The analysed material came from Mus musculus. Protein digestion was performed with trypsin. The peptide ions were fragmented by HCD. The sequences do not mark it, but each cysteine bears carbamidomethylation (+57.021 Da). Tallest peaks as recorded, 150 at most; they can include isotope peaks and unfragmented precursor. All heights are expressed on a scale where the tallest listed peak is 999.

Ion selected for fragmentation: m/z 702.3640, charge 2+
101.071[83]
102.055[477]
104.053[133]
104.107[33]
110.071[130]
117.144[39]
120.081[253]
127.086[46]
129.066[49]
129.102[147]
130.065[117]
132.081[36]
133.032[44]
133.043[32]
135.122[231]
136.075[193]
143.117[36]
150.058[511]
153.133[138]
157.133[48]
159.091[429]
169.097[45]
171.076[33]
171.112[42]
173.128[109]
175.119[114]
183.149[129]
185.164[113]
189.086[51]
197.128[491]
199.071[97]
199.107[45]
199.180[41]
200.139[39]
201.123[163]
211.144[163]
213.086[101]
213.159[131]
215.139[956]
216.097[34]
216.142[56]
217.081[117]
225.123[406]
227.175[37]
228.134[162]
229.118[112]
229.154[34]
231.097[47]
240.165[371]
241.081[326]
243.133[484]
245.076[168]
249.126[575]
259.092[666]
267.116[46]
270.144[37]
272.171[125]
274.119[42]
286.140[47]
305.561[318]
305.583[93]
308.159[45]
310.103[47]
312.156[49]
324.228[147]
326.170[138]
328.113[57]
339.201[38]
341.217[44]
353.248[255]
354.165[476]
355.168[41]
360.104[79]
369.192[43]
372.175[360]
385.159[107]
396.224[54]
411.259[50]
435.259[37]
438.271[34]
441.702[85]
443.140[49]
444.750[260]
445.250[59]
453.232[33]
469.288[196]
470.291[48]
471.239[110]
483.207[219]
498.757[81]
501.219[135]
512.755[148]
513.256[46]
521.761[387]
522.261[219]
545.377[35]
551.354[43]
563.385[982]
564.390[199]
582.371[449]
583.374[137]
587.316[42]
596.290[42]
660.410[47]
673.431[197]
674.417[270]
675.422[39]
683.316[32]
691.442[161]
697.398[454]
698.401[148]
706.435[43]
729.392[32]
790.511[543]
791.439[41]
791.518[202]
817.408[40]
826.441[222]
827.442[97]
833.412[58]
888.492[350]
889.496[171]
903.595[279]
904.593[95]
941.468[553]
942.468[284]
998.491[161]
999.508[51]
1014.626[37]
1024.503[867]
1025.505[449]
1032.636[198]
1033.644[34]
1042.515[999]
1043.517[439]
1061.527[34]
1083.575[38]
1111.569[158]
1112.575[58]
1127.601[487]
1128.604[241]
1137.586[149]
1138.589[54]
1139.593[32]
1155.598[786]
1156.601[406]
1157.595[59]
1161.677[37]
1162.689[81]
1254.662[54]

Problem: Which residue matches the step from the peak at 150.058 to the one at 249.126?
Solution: Observed difference: 99.068. Matching residue: valine (V). Residue mass: 99.068.

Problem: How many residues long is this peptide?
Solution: 12 residues long.

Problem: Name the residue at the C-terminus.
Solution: M, methionine.

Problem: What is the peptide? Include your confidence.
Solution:
1. RVNVLDEDTLVM [almost certain]

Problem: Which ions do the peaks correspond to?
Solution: imm(E) = 102.06; imm(M) = 104.05; y1 = 150.06; y2 = 249.13; int(DED) = 360.10; y4-H2O = 445.25; b4 = 469.29; b4 M+1 = 470.29; b8++ = 471.24; b9-H2O++ = 512.76; b9-H2O++ M+1 = 513.26; b9++ = 521.76; b9++ M+1 = 522.26; b5 = 582.37; b5 M+1 = 583.37; b6 = 697.40; b6 M+1 = 698.40; b7 = 826.44; b7 M+1 = 827.44; b8 = 941.47; b8 M+1 = 942.47; b9-H2O = 1024.50; b9-H2O M+1 = 1025.51; b9 = 1042.52; b9 M+1 = 1043.52; a10 = 1127.60; a10 M+1 = 1128.60; b10-H2O = 1137.59; b10-H2O M+1 = 1138.59; b10-H2O M+2 = 1139.59; b10 = 1155.60; b10 M+1 = 1156.60; b10 M+2 = 1157.60; b11 = 1254.66

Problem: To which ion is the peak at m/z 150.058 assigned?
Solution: m/z 150.058: y1, the last residue (M), charge 1+.

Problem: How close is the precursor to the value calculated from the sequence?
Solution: Calculated m/z 702.3636 implies an error of +0.6 ppm.

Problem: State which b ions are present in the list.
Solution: b4, b5, b6, b7, b8, b9, b10 and b11.

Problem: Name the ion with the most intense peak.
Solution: m/z 1042.515 corresponds to b9, i.e. the first 9 residues (RVNVLDEDT), charge 1+.